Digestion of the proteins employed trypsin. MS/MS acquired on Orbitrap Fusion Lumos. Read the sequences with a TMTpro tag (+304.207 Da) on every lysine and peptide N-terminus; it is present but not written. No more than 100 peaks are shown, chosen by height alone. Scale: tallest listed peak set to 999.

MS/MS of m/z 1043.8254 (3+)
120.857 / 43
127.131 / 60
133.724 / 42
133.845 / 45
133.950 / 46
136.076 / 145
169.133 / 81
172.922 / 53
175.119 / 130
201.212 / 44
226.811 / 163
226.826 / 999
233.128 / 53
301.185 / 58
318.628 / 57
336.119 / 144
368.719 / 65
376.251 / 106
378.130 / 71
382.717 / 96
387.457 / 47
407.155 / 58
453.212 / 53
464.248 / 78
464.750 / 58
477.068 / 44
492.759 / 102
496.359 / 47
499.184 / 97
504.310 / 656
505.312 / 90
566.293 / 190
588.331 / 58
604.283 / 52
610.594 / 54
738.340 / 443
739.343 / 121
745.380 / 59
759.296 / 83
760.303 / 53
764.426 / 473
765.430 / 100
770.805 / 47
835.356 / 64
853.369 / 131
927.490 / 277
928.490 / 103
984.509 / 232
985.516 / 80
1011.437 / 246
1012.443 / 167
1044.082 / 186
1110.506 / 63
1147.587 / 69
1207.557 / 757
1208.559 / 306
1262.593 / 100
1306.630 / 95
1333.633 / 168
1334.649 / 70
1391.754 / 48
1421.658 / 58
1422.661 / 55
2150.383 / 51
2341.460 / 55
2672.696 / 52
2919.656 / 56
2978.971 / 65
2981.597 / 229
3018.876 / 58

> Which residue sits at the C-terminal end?
Arginine, written R.

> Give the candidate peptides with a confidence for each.
AQPYYGYDALDFDVPVGTN(+0.98)GDIYDR
Confidence in the match: 99%

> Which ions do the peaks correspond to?
175.119 (y1 +R), 453.212 (y3 +YD), 566.293 (y4 +I), 738.340 (y6 +GD), 853.369 (y7 +N(+0.98)), 1011.437 (y9 +GT), 1110.506 (y10 +V), 1207.557 (y11 +P), 604.283 (y11^2), 1306.630 (y12 +V), 1421.658 (y13 +D), 376.251 (b1 +A), 504.310 (b2 +Q), 764.426 (b4 +PY), 927.490 (b5 +Y), 984.509 (b6 +G), 1262.593 (b8 +YD), 1333.633 (b9 +A), 835.356 (y7-H2O), 336.119 (internal-GYD), 378.130 (internal-DFD), 407.155 (internal-GYDA), 499.184 (internal-YGYD), 759.296 (internal-PYYGYD), 136.076 (imm. Y), 127.131 (reporter), 505.312 (b2 13C), 739.343 (y6 13C), 760.303 (internal-PYYGYD 13C), 765.430 (b4 13C), 928.490 (b5 13C), 985.516 (b6 13C), 1012.443 (y9 13C), 1208.559 (y11 13C), 1422.661 (y13 13C)